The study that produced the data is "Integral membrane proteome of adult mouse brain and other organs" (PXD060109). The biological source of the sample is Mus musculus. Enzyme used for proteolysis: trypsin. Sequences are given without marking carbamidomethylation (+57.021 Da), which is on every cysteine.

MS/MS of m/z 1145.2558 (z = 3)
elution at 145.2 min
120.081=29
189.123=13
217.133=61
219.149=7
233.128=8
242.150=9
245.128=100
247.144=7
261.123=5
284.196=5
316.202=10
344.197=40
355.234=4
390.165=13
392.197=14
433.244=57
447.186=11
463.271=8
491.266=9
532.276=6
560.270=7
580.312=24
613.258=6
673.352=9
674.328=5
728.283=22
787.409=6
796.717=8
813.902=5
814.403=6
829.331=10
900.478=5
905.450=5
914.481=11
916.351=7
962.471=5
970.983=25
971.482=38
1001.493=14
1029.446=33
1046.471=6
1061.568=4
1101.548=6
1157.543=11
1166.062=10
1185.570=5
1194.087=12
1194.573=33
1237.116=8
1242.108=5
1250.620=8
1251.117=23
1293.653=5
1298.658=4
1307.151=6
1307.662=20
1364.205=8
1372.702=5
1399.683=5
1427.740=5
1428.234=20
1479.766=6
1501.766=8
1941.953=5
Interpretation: [Gln->pyro-Glu]-QSREEDTSLKLENLSLNPYEGLLLQFPFVA (prob. 99%)
PTMs: cyclisation to pyroglutamate on the N-terminus; Molecular formula: C156H241N37O50; Intensity explained: 51%; Bonds covered: 13 of 29; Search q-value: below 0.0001; Source protein: Amino acid transporter heavy chain SLC3A2 (Slc3a2, P10852); Position in protein: 497-526
Peak annotations: {"y2": 189.123, "y4": 433.244, "y5": 580.312, "b5": 613.258, "b6": 728.283, "b7": 829.331, "b9": 1029.446, "b10": 1157.543, "b12": 1399.683, "b14++": 813.902, "b17++": 970.983, "b22++": 1250.620, "b23++": 1307.151, "b25++": 1427.740, "b16-NH3++": 905.450, "b17-NH3++": 962.471, "b21-NH3++": 1185.570, "b22-NH3++": 1242.108, "internal-GLL": 284.196, "internal-PFV": 344.197, "internal-LLQ": 355.234, "internal-PYE": 390.165, "internal-FPF": 392.197, "internal-PYEG": 447.186, "internal-FPFV": 491.266, "internal-PYEGL": 560.270, "internal-PYEGLL": 673.352, "imm F": 120.081, "b14++ 13C": 814.403, "b17++ 13C": 971.482, "b22++ 13C": 1251.117}